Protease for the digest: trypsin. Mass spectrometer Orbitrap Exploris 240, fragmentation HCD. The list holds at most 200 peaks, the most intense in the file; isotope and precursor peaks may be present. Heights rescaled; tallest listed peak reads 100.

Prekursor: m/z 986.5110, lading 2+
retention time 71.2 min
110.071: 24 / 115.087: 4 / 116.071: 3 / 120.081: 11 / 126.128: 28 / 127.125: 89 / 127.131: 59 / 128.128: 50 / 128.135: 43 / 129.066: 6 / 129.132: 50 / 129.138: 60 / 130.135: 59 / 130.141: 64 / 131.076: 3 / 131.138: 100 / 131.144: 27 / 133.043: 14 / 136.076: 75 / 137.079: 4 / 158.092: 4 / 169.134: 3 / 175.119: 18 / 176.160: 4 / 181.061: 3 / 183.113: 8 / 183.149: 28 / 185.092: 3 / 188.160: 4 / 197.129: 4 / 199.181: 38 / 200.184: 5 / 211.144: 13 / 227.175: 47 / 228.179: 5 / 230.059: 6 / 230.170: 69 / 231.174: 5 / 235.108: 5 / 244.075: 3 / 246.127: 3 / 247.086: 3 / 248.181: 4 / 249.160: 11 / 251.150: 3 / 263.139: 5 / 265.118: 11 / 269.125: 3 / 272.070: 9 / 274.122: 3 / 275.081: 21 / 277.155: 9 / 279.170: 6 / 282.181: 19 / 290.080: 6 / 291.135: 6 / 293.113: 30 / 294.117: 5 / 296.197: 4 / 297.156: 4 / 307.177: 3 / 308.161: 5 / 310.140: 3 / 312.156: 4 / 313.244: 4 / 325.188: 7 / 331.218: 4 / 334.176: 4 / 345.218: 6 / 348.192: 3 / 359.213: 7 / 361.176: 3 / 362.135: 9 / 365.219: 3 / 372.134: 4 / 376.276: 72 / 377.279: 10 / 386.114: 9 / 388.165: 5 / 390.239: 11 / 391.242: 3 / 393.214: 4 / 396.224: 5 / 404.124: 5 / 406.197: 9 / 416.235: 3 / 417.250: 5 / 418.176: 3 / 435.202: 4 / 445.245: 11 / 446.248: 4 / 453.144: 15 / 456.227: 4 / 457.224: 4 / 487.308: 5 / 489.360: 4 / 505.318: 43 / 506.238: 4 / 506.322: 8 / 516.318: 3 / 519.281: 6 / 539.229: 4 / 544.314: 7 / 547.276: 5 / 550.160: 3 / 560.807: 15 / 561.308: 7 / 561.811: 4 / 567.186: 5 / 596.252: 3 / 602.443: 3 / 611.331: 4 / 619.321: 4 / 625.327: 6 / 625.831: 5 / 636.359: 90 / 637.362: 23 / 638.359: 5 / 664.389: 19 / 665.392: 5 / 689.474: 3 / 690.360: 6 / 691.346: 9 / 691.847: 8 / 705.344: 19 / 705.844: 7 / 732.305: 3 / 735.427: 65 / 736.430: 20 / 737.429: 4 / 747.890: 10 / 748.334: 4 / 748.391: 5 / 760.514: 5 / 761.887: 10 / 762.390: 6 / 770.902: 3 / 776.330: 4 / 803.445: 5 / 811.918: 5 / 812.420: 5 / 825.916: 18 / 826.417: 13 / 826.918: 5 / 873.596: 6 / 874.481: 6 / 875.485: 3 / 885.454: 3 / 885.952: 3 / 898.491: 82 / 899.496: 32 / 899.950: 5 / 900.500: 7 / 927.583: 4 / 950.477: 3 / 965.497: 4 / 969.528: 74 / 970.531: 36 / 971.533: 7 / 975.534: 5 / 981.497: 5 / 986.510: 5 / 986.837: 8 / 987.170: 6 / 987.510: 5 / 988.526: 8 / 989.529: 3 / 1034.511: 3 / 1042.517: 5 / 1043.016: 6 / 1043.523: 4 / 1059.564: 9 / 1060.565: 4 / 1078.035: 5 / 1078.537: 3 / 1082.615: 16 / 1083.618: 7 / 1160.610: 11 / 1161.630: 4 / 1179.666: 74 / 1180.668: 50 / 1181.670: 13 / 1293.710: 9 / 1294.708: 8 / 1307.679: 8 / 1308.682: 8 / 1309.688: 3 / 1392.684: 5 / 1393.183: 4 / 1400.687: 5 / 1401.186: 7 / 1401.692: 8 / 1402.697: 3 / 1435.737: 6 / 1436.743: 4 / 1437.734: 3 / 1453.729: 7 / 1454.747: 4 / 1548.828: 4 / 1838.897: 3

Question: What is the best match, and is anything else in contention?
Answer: LLYEC[+57.0215]NPIAYVMEK[+229.1629]
How sure: confident, 99%

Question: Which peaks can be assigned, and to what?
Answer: 376.28 y1; 505.32 y2; 636.36 y3; 735.43 y4; 898.49 y5; 969.53 y6; 1082.62 y7; 1179.67 y8; 1293.71 y9; 1453.73 y10; 227.18 b2; 390.24 b3; 519.28 b4; 487.31 y2-H2O; 1435.74 y10-H2O; 776.33 b6-NH3; 199.18 a2; 986.51 parent(2+); 183.15 PI-CO internal; 211.14 PI internal; 235.11 AY internal; 247.09 C[+57.0215]N-CO internal; 249.16 LY-CO internal; 263.14 YV internal; 265.12 YE-CO internal; 272.07 EC[+57.0215]-H2O internal; 275.08 C[+57.0215]N internal; 277.16 LY internal; 282.18 PIA internal; 290.08 EC[+57.0215] internal; 293.11 YE internal; 325.19 NPI internal; 334.18 AYV internal; 348.19 IAY internal; 372.13 C[+57.0215]NP internal; 386.11 EC[+57.0215]N-H2O internal; 396.22 NPIA internal; 404.12 EC[+57.0215]N internal; 406.20 LYE internal; 445.25 PIAY internal; 453.14 YEC[+57.0215] internal; 544.31 PIAYV internal; 567.19 YEC[+57.0215]N internal; 133.04 imm C(cam); 136.08 imm Y; 230.17 whole tag; 126.13 reporter; 127.13 reporter; 127.13 reporter; 128.13 reporter; 128.14 reporter; 129.13 reporter; 129.14 reporter; 130.14 reporter; 130.14 reporter; 131.14 reporter; 131.14 reporter; 137.08 imm Y isotope; 200.18 a2 isotope; 228.18 b2 isotope; 231.17 whole tag isotope; 294.12 YE internal isotope; 377.28 y1 isotope; 391.24 b3 isotope; 446.25 PIAY internal isotope; 506.32 y2 isotope; 637.36 y3 isotope; 638.36 y3 2nd isotope; 736.43 y4 isotope; 737.43 y4 2nd isotope; 899.50 y5 isotope; 900.50 y5 2nd isotope; 970.53 y6 isotope; 971.53 y6 2nd isotope; 1083.62 y7 isotope; 1180.67 y8 isotope; 1181.67 y8 2nd isotope; 1294.71 y9 isotope; 1436.74 y10-H2O isotope; 1437.73 y10-H2O 2nd isotope

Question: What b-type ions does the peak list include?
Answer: b2, b3 and b4.

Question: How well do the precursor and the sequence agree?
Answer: Using the theoretical m/z of 986.5097, one obtains an error of +1.3 ppm.

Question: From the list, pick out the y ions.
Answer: y1, y2, y3, y4, y5, y6, y7, y8, y9 and y10.